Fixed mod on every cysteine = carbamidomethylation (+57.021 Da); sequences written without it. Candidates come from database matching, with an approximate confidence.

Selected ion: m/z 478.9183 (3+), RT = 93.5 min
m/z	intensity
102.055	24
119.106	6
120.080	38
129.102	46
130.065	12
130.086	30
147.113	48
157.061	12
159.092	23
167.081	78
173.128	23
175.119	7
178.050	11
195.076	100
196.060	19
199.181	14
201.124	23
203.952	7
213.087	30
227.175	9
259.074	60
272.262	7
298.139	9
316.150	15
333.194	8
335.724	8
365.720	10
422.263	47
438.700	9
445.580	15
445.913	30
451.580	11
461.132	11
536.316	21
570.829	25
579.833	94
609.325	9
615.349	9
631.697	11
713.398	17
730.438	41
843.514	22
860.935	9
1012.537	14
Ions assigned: 147.11 = y1 +K, 333.19 = y2 +W, 730.44 = y5 +QRL, 365.72 = y5(2+), 843.51 = y6 +I, 422.26 = y6(2+), 536.32 = y8(2+) +DI, 579.83 = y9(2+) +S, 129.10 = y1-H2O, 130.09 = y1-NH3, 713.40 = y5-NH3, 570.83 = y9-H2O(2+), 213.09 = b2-CH4SO, 259.07 = b2-H2O, 461.13 = b4-H2O, 102.06 = a1, 199.18 = int II-CO, 227.18 = int II, 298.14 = int SDI-H2O, 316.15 = int SDI, 159.09 = W immonium
Possible identities:
1) EM(+15.99)SDIIQRLWK	0.99
Elemental formula: C63H103N17O19S
Calculated mass: 1433.7337 Da
Precursor mass error: -0.4 ppm
Explained intensity: 56%
Backbone bonds with an ion: 6 of 10
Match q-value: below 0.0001
Taxon: Mus musculus
Observed mass: 1433.733 Da
Order not fixed by the main ion series: E1-M2, D4-I5, Q7-L9

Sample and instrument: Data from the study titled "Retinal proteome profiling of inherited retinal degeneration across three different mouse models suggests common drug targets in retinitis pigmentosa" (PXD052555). Organism(s): Mus musculus. The sample: material: retina; genotype: wild type; health: healthy; time: postnatal day 38; setting: dark rearing to postnatal day 28, then cyclic light rearing for 9 days; sex: male. Protease used: trypsin. Spectra from Q Exactive, fragmentation method HCD.